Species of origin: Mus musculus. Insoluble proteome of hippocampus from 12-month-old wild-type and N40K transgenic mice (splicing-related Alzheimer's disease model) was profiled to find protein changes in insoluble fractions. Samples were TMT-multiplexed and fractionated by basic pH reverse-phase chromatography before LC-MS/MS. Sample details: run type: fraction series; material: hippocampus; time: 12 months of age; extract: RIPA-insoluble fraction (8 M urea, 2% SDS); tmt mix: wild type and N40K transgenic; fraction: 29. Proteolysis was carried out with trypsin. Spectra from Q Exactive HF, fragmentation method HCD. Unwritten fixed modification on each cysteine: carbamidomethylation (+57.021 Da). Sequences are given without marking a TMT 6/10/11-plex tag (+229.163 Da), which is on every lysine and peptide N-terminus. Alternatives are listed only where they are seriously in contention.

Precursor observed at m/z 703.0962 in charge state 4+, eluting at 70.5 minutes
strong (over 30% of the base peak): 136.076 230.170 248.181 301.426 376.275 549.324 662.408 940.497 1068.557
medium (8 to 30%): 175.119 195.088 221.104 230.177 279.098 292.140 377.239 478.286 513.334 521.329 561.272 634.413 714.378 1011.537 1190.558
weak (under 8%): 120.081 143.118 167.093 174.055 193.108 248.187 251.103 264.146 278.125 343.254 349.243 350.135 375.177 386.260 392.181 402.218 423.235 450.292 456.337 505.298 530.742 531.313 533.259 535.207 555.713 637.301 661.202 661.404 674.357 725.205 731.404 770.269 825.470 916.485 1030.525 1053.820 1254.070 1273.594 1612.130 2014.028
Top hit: FTAIYDAGIP(ox)GHMCNGQW(diox)HK (70%); FTAIYDAGIPGHM(ox)CNGQW(diox)HK (20%)
Same sequence; the site is what is uncertain.
Protein match: Laminin subunit alpha-2 (Lama2, Q60675)
Protein's organism: Mus musculus
Measured neutral mass: 2808.356 Da
Ion assignments, taking the likeliest candidate: {"549.324": "b(3)", "230.170": "cleaved tag", "136.076": "imm(Y)", "662.408": "b(4)", "376.275": "y(1)", "940.497": "b(6)", "1068.557": "b(8)", "478.286": "b(2)", "513.334": "y(2)", "279.098": "internal YD", "1011.537": "b(7)", "714.378": "y(3)-NH3", "521.329": "a(3)", "377.239": "b(1)", "634.413": "a(4)", "195.088": "internal GH", "1190.558": "y(7)", "916.485": "y(5)", "450.292": "a(2)", "531.313": "b(3)-H2O", "731.404": "y(3)", "392.181": "internal IYD", "350.135": "internal YDA", "825.470": "b(5)", "1030.525": "y(6)", "251.103": "internal YD-CO", "349.243": "a(1)", "120.081": "imm(F)", "167.093": "internal GH-CO"}